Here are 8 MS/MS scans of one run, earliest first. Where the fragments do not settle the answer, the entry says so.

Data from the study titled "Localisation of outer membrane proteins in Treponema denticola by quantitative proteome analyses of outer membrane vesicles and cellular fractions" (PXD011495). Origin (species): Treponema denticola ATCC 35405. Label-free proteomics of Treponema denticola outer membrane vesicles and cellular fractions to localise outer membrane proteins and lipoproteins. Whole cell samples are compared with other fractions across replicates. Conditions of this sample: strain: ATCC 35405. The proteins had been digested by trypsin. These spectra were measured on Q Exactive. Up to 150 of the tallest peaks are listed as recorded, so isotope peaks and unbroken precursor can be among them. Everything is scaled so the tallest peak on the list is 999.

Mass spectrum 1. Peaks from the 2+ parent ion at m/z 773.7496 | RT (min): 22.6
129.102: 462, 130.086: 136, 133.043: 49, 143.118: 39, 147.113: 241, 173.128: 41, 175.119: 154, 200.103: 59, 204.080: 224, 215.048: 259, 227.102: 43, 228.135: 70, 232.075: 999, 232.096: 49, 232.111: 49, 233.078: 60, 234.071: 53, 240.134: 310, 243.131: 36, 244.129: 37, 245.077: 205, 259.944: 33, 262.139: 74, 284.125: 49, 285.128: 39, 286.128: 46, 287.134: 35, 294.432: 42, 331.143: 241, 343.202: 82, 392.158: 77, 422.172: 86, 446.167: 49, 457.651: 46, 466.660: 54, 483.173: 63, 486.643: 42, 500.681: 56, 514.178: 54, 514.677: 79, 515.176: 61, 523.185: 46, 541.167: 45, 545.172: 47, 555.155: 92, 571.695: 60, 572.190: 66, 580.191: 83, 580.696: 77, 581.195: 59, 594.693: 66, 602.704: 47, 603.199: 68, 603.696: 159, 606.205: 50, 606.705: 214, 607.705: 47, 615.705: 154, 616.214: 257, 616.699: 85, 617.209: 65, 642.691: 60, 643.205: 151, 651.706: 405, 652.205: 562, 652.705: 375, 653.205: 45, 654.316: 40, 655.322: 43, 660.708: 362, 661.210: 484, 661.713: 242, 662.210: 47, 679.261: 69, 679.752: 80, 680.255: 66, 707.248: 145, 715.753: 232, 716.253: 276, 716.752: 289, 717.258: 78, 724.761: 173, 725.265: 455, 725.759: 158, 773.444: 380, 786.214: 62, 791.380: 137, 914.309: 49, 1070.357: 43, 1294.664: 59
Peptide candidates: unknown

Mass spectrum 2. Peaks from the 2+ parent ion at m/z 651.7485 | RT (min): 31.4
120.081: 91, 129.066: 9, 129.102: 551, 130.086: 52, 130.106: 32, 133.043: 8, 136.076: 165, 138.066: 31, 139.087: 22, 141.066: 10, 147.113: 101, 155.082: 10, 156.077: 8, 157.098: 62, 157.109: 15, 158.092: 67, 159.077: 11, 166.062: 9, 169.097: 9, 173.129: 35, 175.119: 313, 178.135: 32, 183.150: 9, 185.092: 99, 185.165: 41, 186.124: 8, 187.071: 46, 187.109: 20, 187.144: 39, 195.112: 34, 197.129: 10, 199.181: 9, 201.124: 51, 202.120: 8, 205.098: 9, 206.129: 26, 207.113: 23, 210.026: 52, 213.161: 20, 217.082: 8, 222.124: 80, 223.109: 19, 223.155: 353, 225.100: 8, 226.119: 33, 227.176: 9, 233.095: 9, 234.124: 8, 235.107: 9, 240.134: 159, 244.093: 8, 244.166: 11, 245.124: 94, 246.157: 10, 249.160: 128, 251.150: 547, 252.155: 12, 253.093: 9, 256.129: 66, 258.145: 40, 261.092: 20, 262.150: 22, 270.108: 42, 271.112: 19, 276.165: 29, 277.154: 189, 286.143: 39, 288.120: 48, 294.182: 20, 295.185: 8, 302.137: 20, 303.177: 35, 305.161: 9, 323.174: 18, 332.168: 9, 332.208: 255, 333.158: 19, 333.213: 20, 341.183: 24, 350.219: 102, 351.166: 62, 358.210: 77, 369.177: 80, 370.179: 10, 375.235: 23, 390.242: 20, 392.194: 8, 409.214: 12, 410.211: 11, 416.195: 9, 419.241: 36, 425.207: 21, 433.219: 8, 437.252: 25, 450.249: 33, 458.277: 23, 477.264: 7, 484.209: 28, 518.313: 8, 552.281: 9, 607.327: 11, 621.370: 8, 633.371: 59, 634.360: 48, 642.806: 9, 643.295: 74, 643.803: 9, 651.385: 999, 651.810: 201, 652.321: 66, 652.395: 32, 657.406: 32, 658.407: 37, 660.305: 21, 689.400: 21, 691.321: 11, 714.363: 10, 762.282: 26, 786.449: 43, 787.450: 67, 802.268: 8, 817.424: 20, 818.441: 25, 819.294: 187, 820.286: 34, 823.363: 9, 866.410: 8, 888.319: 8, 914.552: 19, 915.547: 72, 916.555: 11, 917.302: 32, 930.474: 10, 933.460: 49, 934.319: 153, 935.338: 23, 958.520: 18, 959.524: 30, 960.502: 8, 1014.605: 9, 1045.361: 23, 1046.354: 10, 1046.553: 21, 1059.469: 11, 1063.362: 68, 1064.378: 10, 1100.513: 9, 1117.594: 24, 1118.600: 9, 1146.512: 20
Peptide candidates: unidentified

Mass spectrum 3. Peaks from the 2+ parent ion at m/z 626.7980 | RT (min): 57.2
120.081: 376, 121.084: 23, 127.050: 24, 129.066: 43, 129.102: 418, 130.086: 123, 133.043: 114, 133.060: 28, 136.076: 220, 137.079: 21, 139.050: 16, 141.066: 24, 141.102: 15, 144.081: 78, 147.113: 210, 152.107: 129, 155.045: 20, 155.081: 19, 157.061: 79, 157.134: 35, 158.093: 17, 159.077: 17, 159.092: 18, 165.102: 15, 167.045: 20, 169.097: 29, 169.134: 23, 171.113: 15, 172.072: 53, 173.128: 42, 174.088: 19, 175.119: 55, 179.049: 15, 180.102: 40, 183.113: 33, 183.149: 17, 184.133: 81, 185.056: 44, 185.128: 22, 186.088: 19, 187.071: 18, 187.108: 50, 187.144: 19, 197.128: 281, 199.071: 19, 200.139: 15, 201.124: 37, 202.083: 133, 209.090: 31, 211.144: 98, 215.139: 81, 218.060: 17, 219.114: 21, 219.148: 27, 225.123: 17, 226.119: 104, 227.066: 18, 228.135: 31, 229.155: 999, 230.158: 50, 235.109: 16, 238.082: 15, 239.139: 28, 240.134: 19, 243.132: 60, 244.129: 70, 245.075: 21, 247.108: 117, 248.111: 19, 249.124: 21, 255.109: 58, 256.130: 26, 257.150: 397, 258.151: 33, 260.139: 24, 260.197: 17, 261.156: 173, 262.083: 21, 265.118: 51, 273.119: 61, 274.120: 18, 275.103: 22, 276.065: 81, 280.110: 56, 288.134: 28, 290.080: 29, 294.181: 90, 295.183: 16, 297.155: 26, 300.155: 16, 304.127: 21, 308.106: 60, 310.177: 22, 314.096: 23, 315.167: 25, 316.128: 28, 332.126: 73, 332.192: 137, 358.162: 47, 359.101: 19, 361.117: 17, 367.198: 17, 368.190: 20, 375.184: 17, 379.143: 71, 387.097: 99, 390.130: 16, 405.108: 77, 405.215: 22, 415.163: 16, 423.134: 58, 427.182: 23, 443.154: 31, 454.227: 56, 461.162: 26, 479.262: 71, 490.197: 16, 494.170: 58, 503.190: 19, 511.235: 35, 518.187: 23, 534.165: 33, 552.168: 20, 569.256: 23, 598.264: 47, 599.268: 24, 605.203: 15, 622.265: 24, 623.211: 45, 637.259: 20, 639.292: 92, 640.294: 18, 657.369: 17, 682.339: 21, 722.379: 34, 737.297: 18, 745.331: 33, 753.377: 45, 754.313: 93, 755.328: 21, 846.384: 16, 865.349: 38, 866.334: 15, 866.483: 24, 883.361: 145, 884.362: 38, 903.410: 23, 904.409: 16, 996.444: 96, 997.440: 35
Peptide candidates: no confident match

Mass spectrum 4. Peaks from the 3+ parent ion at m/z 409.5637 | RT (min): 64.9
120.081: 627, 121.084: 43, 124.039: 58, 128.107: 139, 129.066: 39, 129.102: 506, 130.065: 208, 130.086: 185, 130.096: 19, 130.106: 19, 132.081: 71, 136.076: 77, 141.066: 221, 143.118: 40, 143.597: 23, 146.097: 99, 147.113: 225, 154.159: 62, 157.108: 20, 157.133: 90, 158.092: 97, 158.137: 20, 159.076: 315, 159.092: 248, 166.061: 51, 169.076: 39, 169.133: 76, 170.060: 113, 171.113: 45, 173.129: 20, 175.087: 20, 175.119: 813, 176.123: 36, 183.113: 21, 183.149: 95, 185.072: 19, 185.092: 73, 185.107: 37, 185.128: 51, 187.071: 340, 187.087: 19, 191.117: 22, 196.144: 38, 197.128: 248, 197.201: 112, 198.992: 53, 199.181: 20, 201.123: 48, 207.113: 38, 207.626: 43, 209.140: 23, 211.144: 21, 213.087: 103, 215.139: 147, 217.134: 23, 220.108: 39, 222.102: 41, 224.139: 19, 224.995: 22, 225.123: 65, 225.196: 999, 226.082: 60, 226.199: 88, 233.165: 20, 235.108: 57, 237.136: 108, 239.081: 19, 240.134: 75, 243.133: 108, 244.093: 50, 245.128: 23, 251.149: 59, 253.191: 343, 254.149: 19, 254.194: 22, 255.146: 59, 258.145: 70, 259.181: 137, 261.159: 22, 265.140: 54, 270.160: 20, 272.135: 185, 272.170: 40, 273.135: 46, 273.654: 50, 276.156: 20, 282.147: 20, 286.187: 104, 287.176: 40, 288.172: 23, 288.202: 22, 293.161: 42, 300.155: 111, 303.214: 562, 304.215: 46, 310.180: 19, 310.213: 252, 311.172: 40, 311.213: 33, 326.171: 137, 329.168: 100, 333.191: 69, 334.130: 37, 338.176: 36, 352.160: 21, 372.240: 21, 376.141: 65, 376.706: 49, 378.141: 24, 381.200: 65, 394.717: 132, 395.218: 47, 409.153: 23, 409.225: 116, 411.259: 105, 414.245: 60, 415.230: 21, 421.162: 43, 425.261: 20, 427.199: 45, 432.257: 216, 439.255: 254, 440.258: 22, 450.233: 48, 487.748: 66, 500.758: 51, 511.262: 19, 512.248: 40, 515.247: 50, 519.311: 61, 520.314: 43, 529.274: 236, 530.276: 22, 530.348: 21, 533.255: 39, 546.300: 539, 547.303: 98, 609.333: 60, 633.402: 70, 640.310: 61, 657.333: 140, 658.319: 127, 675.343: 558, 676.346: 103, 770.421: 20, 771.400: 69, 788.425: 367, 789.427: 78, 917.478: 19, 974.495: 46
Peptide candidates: unknown

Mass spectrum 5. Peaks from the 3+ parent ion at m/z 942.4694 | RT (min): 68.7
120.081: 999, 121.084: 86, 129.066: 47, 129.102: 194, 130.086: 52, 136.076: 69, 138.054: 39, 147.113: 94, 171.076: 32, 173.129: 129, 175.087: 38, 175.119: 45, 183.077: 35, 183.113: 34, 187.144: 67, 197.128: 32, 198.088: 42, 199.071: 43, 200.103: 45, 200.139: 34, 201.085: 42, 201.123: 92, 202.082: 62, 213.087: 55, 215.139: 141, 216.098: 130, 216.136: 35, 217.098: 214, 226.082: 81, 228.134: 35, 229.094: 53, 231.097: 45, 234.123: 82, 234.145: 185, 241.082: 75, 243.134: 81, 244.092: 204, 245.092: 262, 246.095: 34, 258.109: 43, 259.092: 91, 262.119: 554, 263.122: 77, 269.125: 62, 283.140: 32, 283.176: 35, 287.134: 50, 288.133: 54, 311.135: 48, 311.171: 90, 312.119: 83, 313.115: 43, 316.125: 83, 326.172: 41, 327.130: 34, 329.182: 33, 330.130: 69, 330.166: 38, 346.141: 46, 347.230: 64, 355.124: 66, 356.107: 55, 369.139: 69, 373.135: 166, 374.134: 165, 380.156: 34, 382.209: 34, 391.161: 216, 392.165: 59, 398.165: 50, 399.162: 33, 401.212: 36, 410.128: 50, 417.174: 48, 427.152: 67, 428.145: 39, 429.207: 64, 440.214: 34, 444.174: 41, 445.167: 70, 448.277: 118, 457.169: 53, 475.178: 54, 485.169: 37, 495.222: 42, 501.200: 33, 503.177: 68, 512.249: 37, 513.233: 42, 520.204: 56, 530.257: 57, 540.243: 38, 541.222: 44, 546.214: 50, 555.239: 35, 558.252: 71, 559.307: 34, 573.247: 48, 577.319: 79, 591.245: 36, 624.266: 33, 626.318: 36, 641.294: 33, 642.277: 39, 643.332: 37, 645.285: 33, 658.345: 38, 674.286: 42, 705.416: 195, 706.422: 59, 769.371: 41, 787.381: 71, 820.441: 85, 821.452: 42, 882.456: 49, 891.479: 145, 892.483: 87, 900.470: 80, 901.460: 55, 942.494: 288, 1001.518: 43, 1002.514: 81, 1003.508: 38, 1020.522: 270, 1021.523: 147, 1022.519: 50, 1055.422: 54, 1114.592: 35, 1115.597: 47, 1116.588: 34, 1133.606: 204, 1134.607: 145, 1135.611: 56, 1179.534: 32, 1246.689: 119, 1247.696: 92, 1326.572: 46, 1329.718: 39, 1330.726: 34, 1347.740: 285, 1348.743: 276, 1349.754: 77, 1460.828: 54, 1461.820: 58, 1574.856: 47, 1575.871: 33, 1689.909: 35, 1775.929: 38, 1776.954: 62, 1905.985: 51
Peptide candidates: unassigned

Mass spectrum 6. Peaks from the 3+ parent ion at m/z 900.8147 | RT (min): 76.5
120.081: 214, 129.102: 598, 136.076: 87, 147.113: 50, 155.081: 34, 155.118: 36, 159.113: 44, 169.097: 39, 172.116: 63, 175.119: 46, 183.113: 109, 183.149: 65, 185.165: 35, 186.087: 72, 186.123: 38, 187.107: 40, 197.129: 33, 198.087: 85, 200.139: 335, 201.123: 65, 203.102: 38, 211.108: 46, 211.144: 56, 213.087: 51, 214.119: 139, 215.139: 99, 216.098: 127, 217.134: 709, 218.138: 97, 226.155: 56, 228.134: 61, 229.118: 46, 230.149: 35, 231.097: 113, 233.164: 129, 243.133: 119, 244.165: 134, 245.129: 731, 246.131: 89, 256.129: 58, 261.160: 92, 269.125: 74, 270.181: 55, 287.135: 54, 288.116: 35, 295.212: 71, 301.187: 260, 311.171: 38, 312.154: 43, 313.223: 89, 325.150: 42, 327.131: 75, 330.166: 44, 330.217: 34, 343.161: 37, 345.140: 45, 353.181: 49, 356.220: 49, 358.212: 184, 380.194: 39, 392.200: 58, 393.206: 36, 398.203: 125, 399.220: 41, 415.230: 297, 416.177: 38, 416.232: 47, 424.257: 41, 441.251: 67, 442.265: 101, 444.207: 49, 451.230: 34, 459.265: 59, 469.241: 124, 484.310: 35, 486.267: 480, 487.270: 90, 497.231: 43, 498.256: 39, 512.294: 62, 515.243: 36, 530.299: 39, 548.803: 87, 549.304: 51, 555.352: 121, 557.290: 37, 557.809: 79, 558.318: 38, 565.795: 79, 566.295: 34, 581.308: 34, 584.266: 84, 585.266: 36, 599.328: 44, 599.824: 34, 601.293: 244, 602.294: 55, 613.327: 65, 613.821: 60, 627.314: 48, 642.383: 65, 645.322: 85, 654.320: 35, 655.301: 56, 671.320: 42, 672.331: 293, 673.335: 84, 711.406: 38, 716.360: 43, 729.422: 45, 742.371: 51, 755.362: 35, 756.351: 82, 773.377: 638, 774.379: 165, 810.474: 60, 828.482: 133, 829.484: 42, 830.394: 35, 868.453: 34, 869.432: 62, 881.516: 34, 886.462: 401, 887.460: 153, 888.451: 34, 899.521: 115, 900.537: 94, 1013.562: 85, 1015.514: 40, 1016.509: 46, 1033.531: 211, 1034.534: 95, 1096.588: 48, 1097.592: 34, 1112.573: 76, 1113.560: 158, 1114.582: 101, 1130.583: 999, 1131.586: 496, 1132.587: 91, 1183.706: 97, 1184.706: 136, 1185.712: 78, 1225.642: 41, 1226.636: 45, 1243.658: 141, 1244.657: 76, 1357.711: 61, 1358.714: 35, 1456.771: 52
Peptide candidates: unknown

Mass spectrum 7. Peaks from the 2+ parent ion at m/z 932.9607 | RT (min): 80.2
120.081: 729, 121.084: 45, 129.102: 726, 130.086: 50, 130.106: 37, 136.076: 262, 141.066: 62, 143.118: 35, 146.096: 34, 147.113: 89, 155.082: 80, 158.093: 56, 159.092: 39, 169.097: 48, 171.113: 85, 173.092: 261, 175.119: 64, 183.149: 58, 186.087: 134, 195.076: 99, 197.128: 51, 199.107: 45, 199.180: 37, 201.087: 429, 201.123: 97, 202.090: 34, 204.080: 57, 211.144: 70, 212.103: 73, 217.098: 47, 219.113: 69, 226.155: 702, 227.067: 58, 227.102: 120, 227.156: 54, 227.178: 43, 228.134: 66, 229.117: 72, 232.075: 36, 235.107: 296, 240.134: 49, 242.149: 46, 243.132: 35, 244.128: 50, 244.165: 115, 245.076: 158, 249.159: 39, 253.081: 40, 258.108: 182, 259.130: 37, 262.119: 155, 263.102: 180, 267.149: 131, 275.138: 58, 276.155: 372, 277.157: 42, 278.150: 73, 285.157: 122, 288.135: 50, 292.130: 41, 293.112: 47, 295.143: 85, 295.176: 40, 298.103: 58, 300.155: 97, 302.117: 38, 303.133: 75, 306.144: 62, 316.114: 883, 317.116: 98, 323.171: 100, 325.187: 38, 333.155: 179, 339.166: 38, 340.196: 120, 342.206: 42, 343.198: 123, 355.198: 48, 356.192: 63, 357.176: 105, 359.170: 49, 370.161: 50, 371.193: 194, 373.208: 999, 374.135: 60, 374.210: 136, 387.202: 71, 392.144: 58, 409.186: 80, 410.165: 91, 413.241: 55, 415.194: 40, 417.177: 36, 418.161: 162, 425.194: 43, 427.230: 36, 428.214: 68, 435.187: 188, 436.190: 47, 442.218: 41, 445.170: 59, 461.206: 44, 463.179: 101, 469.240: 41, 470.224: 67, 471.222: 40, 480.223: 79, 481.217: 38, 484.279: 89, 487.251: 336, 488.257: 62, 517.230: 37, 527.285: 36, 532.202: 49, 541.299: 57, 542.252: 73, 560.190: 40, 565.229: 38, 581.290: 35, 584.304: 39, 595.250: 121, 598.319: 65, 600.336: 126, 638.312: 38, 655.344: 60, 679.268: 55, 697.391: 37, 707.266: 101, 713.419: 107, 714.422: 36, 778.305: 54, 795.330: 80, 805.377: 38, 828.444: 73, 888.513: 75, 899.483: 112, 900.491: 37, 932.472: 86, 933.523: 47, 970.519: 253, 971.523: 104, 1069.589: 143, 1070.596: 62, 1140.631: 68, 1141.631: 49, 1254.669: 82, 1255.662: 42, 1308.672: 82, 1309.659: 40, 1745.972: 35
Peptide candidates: no confident match

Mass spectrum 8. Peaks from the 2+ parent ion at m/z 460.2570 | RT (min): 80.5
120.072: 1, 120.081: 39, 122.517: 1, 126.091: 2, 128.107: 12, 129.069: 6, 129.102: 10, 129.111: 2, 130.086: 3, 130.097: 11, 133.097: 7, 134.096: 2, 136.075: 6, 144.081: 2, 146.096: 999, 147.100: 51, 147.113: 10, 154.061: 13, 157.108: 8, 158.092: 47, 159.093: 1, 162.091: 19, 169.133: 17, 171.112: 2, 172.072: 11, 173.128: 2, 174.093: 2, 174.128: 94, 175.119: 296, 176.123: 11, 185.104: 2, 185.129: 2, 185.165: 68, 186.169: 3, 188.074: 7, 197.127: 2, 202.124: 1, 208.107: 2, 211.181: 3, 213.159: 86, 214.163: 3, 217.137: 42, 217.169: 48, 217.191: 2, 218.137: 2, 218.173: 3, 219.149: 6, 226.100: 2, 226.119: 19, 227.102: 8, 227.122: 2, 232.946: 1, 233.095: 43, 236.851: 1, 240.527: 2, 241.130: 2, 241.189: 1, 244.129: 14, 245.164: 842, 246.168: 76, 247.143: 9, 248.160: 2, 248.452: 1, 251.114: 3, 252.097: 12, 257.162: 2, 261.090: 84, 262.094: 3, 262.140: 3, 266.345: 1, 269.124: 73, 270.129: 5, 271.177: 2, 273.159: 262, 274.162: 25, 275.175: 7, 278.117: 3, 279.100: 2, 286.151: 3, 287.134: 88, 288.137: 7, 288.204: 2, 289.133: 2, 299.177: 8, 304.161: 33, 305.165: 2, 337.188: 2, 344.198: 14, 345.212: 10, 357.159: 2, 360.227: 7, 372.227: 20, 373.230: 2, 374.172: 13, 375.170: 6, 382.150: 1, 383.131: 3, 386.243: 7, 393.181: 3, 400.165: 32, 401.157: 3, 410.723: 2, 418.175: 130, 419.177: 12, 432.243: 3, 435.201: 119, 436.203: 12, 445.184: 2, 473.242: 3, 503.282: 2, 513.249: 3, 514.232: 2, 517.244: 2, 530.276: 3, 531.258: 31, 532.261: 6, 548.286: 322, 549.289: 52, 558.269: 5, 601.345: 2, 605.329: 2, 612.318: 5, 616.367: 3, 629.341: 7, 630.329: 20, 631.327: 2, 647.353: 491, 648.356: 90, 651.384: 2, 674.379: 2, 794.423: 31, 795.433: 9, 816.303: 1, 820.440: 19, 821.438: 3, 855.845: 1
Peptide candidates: unidentified